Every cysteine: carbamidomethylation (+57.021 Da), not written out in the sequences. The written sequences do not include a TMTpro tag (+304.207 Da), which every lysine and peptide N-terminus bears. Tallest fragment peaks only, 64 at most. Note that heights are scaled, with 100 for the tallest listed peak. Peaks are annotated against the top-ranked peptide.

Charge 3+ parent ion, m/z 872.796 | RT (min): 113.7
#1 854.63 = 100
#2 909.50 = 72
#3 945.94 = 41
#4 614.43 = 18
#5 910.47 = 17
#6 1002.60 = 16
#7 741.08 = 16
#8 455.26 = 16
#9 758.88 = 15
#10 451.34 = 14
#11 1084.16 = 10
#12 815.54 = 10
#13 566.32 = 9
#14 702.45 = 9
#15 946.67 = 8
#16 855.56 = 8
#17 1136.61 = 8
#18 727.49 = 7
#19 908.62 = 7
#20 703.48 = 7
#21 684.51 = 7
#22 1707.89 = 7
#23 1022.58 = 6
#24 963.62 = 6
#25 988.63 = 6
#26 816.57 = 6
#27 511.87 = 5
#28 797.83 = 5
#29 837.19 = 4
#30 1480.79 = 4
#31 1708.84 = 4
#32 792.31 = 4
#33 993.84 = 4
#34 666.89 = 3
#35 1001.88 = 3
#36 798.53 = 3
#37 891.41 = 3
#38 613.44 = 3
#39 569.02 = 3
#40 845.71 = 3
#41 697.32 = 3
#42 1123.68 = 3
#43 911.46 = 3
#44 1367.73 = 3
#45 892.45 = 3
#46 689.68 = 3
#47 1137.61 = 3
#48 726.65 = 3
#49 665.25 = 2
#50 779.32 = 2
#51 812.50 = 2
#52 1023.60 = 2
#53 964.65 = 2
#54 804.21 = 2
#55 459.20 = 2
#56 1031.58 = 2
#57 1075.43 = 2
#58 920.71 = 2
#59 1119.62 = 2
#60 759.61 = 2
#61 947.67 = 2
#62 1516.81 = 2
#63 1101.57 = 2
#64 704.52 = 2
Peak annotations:
ion	m/z
y1	451.34
y5^2+	455.26
y6^2+	511.87
y2	566.32
y7^2+	569.02
b8^2+	684.51
y3	697.32
b3	703.48
b3 13C	704.52
b9^2+	741.08
b4-18	798.53
y4	812.50
b4	816.57
b11^2+	854.63
y5	909.50
y5 13C	910.47
b5	963.62
b5 13C	964.65
y6	1022.58
y6 13C	1023.60
b6	1123.68
y7	1136.61
y7 13C	1137.61
b8	1367.73
b9	1480.79
b11	1707.89
b11 13C	1708.84
Plausible peptides:
#1 WLVLFCDEINLPDMDK: 0.99
Molecular formula: C107[13C]14H188N22[15N]4O33S2
Monoisotopic mass: 2615.3625 Da
Share of listed intensity explained: 59%
Cleavages seen: 12 of 15

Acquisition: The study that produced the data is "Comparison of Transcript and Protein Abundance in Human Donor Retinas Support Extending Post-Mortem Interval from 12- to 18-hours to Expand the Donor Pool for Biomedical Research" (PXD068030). Sample source (organism): Homo sapiens. The sample: material: retina (macular punch inferior to fovea); mixed in multiplex: post-mortem interval 12 h and 18 h, 7 donors; fraction: high pH fraction 33% acetonitrile. Digestion: trypsin. Setup: Orbitrap Eclipse, CID. Expect fragment mass errors of up to 0.5 m/z.